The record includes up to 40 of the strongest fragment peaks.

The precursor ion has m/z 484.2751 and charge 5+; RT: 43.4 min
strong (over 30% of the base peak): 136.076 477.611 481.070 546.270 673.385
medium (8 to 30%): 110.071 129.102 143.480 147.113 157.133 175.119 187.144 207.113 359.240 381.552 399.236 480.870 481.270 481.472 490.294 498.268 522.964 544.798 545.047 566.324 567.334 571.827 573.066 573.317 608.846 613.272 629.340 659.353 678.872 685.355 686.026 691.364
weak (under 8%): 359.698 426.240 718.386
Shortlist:
* KLSQEHKPLVDYNK[+57.0215]LAHALR [0.35]
* something else [0.65]
Fragment ions: 110.071 -> H immonium, 136.076 -> Y immonium, 175.119 -> y1+, 359.240 -> y3+, 381.552 -> y9+++, 426.240 -> b7++, 480.870 -> precursor-NH3^5, 481.070 -> precursor-NH3^5 iso1, 481.270 -> precursor-NH3^5 iso2, 481.472 -> precursor-NH3^5 iso3, 490.294 -> y8++, 522.964 -> y13+++, 567.334 -> y5+, 571.827 -> y9++, 629.340 -> y10++, 678.872 -> y11++

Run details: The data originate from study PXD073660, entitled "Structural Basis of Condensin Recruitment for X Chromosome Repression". The sample was obtained from Caenorhabditis elegans. Sample conditions: treatment: BS3 cross-linking; dose: 0.5 mM BS3; extract: in-gel trypsin digest of cross-linked bands. Digested with trypsin. Measured on Orbitrap Ascend.